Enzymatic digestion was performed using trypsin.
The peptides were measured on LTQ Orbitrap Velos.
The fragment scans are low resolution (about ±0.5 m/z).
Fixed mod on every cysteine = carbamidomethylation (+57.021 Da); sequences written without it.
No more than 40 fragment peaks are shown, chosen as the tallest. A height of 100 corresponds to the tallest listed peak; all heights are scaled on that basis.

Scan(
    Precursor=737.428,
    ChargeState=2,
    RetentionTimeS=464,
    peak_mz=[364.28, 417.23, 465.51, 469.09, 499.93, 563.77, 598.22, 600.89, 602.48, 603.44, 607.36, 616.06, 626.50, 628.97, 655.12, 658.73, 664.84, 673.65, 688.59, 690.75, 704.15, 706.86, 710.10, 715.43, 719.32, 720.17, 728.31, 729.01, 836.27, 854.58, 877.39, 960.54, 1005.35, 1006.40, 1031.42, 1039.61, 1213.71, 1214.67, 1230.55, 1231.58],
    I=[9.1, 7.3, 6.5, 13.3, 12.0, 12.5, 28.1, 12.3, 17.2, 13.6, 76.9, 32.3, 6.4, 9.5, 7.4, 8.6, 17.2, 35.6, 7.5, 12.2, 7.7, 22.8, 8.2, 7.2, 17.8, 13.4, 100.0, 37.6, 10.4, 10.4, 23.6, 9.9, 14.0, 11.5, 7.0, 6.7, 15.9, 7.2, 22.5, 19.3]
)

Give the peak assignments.
417.23  b4-H2O
469.09  y4
563.77  y10++
607.36  y11++
616.06  b11++
728.31  prec-H2O++
854.58  y7
877.39  b8
1005.35  b9
1039.61  y9
1213.71  y11
1214.67  y11 iso1
1230.55  b11
1231.58  b11 iso1

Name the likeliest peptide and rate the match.
FLSSGKEQKPKPK
Conf.: confident, 99%

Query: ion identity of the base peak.
The ion prec-H2O++ gives the peak at m/z 728.31; it corresponds to the whole peptide after loss of water.

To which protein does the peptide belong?
Death-inducer obliterator 1 (DIDO1, Q9BTC0), residues 428 to 440.

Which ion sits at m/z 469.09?
That's y4 at m/z 469.09, in other words the last 4 residues (PKPK), charge 1+.

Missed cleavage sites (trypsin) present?
1 found, after K6.